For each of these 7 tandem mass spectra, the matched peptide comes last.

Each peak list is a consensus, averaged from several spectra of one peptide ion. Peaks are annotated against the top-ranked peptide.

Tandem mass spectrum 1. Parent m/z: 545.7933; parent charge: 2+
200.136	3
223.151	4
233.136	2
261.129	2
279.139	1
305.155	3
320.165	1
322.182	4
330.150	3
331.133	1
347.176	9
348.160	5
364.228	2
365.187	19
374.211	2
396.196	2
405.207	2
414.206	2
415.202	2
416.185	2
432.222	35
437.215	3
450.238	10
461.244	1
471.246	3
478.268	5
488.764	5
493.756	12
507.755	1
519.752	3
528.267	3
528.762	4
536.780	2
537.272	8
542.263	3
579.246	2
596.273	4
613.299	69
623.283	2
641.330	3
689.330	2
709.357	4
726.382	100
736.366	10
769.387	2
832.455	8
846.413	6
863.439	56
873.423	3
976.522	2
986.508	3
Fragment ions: 322.18 [y2], 450.24 [y3], 613.30 [y4], 726.38 [y5], 863.44 [y6], 432.22 [y6²⁺], 976.52 [y7], 488.76 [y7²⁺], 365.19 [b3], 478.27 [b4], 641.33 [b5], 769.39 [b6], 305.16 [y2-NH3], 596.27 [y4-NH3], 709.36 [y5-NH3], 846.41 [y6-NH3], 347.18 [b3-H2O], 348.16 [b3-NH3], 461.24 [b4-NH3], 200.14 [a2], 536.78 [precursor-H2O²⁺], 537.27 [precursor-NH3²⁺], 364.23 [LHL internal], 405.21 [LYQ internal], 414.21 [HLY internal], 542.26 [HLYQ internal]
Likeliest peptide: NLHLYQFR, 0.99
Explained intensity: 82%
Backbone bonds with an ion: 6 of 7

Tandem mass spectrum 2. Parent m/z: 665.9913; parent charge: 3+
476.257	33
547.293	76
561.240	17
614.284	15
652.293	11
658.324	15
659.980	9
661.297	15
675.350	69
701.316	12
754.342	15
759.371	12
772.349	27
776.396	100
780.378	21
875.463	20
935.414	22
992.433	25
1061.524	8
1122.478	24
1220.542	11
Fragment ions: 476.26 [y4], 547.29 [y5], 675.35 [y6], 776.40 [y7], 875.46 [y8], 1061.52 [y10], 614.28 [b5], 701.32 [b6], 772.35 [b7], 935.41 [b8], 992.43 [b9], 561.24 [b10²⁺], 1220.54 [b11], 661.30 [b12²⁺], 658.32 [y6-NH3], 759.37 [y7-NH3], 754.34 [b7-H2O], 652.29 [b12-H2O²⁺], 659.98 [precursor-H2O³⁺]
Likeliest peptide: LSEHFSAYGEVTQAAVMR, 0.99
Explained intensity: 92%
Backbone bonds with an ion: 10 of 17

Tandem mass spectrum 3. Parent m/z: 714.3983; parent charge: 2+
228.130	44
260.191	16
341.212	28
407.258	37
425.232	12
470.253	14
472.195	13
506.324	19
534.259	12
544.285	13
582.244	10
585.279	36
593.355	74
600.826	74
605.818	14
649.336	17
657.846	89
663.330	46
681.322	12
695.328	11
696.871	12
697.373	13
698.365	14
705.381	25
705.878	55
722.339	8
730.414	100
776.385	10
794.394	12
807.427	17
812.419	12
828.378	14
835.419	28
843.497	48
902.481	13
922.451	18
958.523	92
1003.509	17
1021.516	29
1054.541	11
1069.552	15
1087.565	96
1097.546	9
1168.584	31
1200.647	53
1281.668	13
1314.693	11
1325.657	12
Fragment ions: 260.19 [y2], 407.26 [y3], 506.32 [y4], 593.36 [y5], 730.41 [y6], 843.50 [y7], 958.52 [y8], 1087.57 [y9], 544.29 [y9²⁺], 1200.65 [y10], 600.83 [y10²⁺], 1314.69 [y11], 657.85 [y11²⁺], 228.13 [b2], 341.21 [b3], 470.25 [b4], 585.28 [b5], 698.37 [b6], 835.42 [b7], 922.45 [b8], 1021.52 [b9], 1168.58 [b10], 1281.67 [b11], 1069.55 [y9-H2O], 649.34 [y11-NH3²⁺], 1003.51 [b9-H2O], 807.43 [a7], 705.38 [precursor-H2O²⁺], 705.88 [precursor-NH3²⁺], 472.20 [NLED internal]
Likeliest peptide: LNLEDLHSVFLK, 0.99
Explained intensity: 82%
Backbone bonds with an ion: 11 of 11

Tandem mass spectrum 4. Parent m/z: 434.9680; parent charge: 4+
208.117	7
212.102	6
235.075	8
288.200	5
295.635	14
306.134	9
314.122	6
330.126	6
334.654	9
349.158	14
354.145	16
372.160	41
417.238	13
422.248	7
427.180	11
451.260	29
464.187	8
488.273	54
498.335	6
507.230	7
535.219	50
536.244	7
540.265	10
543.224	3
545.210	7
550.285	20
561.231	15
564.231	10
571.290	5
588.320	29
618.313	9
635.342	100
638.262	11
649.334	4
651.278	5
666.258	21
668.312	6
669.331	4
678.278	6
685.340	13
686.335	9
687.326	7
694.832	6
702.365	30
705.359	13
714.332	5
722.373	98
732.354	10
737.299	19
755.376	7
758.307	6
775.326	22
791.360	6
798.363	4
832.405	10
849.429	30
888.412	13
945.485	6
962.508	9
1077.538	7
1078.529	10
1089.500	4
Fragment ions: 288.20 [y2], 451.26 [y3], 588.32 [y4], 702.37 [y5], 849.43 [y6], 962.51 [y7], 1077.54 [y8], 212.10 [b2], 349.16 [b3], 561.23 [b5], 775.33 [b7], 888.41 [b8], 571.29 [y4-NH3], 685.34 [y5-NH3], 832.41 [y6-NH3], 945.49 [y7-NH3], 686.34 [y11-NH3²⁺], 543.22 [b5-H2O], 758.31 [b7-NH3], 330.13 [DVD internal], 427.18 [PDVD internal], 464.19 [NHPD internal], 540.27 [PDVDL internal], 687.33 [PDVDLF internal]
Likeliest peptide: PNHPDVDLFNHYLR, 0.99
Explained intensity: 32%
Backbone bonds with an ion: 10 of 13

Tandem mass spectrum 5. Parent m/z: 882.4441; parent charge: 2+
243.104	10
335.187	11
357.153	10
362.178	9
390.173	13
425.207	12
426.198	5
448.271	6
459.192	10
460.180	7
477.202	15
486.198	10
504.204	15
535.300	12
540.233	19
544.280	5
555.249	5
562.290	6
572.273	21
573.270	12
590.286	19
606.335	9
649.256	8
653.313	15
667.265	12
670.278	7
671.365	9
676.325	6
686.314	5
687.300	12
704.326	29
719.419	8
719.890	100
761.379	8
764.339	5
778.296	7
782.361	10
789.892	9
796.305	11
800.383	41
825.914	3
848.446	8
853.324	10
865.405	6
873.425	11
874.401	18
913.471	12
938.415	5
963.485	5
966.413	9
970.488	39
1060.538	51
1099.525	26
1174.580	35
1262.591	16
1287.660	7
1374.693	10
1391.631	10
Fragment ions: 335.19 [y3], 448.27 [y4], 535.30 [y5], 606.34 [y6], 719.42 [y7], 963.49 [y9], 1060.54 [y10], 1174.58 [y11], 1287.66 [y12], 1374.69 [y13], 761.38 [y14²⁺], 789.89 [y15²⁺], 243.10 [b3], 390.17 [b4], 477.20 [b5], 590.29 [b6], 704.33 [b7], 459.19 [b5-H2O], 460.18 [b5-NH3], 572.27 [b6-H2O], 686.31 [b7-H2O], 687.30 [b7-NH3], 362.18 [a4], 562.29 [a6], 676.33 [a7], 873.43 [precursor-H2O²⁺], 573.27 [b6-H2O iso1]
Likeliest peptide: NAGFSINPDELASITSK, 0.99
Explained intensity: 43%
Backbone bonds with an ion: 12 of 16

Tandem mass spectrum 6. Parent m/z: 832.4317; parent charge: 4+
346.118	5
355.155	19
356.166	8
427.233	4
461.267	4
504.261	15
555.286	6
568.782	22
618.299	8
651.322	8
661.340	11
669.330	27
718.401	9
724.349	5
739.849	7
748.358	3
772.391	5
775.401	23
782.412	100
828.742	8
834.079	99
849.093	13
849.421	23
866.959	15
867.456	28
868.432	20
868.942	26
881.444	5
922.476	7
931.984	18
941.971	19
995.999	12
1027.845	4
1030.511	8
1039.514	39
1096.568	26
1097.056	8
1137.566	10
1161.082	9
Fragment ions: 461.27 [y4], 718.40 [y7], 661.34 [y12²⁺], 866.96 [y16²⁺], 996.00 [y18²⁺], 1039.51 [y19²⁺], 849.09 [y23³⁺], 669.33 [b6], 782.41 [b7], 504.26 [b9²⁺], 568.78 [b10²⁺], 922.48 [y17-H2O²⁺], 1030.51 [y19-H2O²⁺], 651.32 [b6-H2O], 724.35 [b13-H2O²⁺], 346.12 [SEE internal], 355.16 [PQE internal], 849.42 [y23³⁺ iso1], 867.46 [y16²⁺ iso1]
Likeliest peptide: M[+15.9949]IHISALPQEISEEAILNHLSEHGTVVNTK, 0.90
Explained intensity: 54%
Backbone bonds with an ion: 10 of 29

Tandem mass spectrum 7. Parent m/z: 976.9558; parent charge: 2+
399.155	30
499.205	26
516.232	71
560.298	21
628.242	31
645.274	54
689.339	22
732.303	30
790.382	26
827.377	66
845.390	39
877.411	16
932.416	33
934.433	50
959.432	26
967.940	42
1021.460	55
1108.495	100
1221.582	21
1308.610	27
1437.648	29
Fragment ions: 560.30 [y5], 689.34 [y6], 790.38 [y7], 877.41 [y8], 934.43 [y9], 1021.46 [y10], 1108.50 [y11], 1221.58 [y12], 1308.61 [y13], 1437.65 [y14], 516.23 [b6], 645.27 [b7], 732.30 [b8], 845.39 [b9], 932.42 [b10], 399.16 [b5-H2O], 499.21 [b6-NH3], 628.24 [b7-NH3], 827.38 [b9-H2O], 967.94 [precursor-H2O²⁺]
Likeliest peptide: NGSSAVESISSGSTEDALNK, 0.99
Explained intensity: 97%
Backbone bonds with an ion: 10 of 19

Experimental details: The sample was taken from Zea mays. Which fragmentation method? CID.